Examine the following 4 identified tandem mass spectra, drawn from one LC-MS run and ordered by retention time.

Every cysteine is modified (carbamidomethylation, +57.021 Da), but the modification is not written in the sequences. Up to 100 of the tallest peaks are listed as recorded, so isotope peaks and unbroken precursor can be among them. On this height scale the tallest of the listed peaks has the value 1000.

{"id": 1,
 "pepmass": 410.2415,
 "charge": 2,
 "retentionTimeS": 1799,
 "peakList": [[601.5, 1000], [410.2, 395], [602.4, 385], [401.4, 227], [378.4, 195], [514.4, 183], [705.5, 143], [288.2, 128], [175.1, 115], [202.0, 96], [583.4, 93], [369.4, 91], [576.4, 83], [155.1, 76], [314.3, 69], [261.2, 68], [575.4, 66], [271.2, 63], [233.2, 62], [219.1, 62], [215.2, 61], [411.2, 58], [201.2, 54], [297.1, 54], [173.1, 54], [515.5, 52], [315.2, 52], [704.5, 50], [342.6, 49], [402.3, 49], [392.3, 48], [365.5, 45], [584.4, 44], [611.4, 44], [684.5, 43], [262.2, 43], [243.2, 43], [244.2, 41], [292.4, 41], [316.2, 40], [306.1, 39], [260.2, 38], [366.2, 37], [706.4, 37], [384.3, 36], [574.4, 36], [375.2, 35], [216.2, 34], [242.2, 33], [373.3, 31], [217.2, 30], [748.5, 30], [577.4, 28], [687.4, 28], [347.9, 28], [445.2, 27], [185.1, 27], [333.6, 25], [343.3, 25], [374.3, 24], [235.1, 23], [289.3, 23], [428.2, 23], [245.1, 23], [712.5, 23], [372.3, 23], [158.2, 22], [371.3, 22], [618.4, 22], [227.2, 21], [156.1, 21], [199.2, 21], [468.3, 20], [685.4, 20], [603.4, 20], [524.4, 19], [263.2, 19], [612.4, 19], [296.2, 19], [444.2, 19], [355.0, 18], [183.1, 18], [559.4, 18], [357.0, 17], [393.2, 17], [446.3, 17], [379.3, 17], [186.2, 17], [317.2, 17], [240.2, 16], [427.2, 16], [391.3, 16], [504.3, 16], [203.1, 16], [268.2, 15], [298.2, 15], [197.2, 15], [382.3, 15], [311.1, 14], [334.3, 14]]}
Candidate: AM(+15.99)SLILR 0.99
Fragment annotation:
158.2: y1-NH3+
175.1: y1+
201.2: b2-H2O+
219.1: b2+
271.2: y2-NH3+
288.2: y2+
306.1: b3+
384.3: y3-NH3+
401.4: y3+
402.3: y3+ 13C
514.4: y4+
515.5: y4+ 13C
583.4: y5-H2O+
601.5: y5+
602.4: y5+ 13C
748.5: y6+

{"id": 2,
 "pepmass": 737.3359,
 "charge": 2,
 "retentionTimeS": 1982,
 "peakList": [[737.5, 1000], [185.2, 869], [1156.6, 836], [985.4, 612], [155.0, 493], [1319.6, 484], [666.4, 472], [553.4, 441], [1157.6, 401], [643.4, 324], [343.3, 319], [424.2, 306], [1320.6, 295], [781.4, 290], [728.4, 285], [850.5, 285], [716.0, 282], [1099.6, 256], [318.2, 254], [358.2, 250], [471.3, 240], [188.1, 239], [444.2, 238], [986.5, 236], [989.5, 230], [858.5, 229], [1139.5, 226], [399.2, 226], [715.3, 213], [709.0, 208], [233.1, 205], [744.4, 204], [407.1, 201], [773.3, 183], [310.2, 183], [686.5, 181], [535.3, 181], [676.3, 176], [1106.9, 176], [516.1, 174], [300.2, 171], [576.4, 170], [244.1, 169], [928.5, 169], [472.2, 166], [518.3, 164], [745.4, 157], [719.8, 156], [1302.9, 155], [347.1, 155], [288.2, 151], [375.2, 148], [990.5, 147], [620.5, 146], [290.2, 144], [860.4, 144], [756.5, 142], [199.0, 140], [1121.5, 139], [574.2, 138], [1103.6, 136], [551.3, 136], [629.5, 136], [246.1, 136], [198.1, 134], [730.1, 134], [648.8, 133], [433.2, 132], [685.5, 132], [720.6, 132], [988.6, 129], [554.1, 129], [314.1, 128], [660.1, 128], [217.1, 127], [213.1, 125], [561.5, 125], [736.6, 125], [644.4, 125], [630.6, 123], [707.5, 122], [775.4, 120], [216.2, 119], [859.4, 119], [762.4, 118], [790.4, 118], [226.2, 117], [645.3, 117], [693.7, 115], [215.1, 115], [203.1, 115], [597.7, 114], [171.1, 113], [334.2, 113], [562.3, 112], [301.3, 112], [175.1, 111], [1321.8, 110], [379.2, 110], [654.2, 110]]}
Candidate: GPYGNGFDIENYK 0.99
Fragment annotation:
155.0: b2+
290.2: a3+
300.2: b3-H2O+
310.2: y2+
318.2: b3+
375.2: b4+
424.2: y3+
471.3: b5-H2O+
535.3: y4-H2O+
553.4: y4+
666.4: y5+
676.3: b7-NH3+
709.0: y12++
728.4: prec-H2O++
781.4: y6+
790.4: b8-H2O+
928.5: y7+
985.4: y8+
986.5: y8+ 13C
1099.6: y9+
1156.6: y10+
1157.6: y10+ 13C
1319.6: y11+
1320.6: y11+ 13C

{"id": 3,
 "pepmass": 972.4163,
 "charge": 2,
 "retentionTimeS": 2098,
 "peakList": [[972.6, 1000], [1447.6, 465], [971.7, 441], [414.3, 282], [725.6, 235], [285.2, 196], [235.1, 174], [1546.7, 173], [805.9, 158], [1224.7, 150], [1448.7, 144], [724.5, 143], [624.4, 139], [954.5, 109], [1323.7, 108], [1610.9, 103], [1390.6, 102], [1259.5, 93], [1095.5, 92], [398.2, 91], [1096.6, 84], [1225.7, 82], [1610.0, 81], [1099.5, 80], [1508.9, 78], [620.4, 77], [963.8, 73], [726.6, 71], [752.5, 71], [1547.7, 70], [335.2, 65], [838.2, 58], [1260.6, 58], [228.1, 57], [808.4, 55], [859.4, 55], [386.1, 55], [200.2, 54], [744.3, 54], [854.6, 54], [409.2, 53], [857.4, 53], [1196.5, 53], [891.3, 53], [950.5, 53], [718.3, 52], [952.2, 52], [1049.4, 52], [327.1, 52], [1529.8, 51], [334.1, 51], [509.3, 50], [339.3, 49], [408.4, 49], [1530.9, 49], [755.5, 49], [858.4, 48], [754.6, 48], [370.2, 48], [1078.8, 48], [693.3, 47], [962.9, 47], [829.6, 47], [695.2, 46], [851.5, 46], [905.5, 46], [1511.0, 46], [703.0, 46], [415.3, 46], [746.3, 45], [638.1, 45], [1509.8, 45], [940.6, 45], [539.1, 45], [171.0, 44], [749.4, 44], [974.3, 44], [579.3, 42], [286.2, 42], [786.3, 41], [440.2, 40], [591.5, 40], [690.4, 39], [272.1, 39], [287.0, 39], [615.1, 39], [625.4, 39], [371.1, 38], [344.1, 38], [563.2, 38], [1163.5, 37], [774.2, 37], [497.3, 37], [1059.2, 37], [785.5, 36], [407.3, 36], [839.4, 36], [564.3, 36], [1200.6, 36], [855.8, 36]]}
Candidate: GINIVGMCCTGNEMTMR 0.99
Fragment annotation:
171.0: b2+
285.2: b3+
370.2: a4+
398.2: b4+
407.3: y3+
497.3: b5+
724.5: y12++
838.2: y7+
839.4: y7+ 13C
1099.5: y9+
1163.5: b11+
1259.5: y10+
1390.6: y11+
1447.6: y12+
1448.7: y12+ 13C
1546.7: y13+
1547.7: y13+ 13C

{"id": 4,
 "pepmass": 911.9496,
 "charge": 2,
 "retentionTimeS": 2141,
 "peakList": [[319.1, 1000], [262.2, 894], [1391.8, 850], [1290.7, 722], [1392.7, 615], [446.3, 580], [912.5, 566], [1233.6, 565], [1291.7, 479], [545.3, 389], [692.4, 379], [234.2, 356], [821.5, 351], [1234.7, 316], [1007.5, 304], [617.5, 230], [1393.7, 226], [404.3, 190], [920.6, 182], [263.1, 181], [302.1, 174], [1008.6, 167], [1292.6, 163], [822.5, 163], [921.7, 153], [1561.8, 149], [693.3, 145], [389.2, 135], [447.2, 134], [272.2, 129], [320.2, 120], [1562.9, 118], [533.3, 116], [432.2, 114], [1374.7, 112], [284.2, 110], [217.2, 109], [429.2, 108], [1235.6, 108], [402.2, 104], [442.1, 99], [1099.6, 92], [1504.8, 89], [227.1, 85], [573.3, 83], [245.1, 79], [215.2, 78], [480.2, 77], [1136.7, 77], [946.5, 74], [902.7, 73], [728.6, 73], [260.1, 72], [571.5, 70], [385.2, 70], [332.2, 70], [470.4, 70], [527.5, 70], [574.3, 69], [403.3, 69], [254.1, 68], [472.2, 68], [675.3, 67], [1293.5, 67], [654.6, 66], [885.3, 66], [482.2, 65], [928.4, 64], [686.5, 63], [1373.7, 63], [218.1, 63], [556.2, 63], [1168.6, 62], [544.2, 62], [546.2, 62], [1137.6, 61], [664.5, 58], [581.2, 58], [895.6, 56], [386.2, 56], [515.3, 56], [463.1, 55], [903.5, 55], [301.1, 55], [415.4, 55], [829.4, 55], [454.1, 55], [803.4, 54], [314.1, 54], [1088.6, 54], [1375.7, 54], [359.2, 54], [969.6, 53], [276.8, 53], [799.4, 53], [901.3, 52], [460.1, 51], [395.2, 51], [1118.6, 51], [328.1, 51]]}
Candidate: NFGITGPESVEFVGGNAK 0.99
Fragment annotation:
218.1: y2+
234.2: a2+
245.1: b2-NH3+
262.2: b2+
301.1: b3-H2O+
302.1: b3-NH3+
314.1: y3-H2O+
319.1: b3+
332.2: y3+
389.2: y4+
404.3: a4+
415.4: b4-NH3+
429.2: y5-NH3+
432.2: b4+
446.3: y5+
447.2: y5+ 13C
515.3: b5-H2O+
533.3: b5+
545.3: y6+
546.2: y6+ 13C
573.3: b6-NH3+
617.5: y12++
675.3: y7-NH3+
692.4: y7+
693.3: y7+ 13C
799.4: b8-NH3+
803.4: y8-H2O+
821.5: y8+
822.5: y8+ 13C
920.6: y9+
1007.5: y10+
1008.6: y10+ 13C
1118.6: y11-H2O+
1136.7: y11+
1137.6: y11+ 13C
1233.6: y12+
1234.7: y12+ 13C
1290.7: y13+
1291.7: y13+ 13C
1373.7: y14-H2O+
1374.7: y14-NH3+
1375.7: y14-NH3+ 13C
1391.8: y14+
1392.7: y14+ 13C
1504.8: y15+
1561.8: y16+
1562.9: y16+ 13C

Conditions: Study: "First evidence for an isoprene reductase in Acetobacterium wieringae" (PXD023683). Recorded for this sample: organism: enrichment culture (Acetobacterium wieringae and Comamonas sp.); material: cells; medium: H2/bicarbonate minimal medium; treatment: isoprene; time: 10 days. Proteins were proteolysed with trypsin. Tandem mass spectra were obtained on Orbitrap Fusion Lumos by means of HCD fragmentation. Fragments were measured at unit resolution, so match them within 0.5 m/z.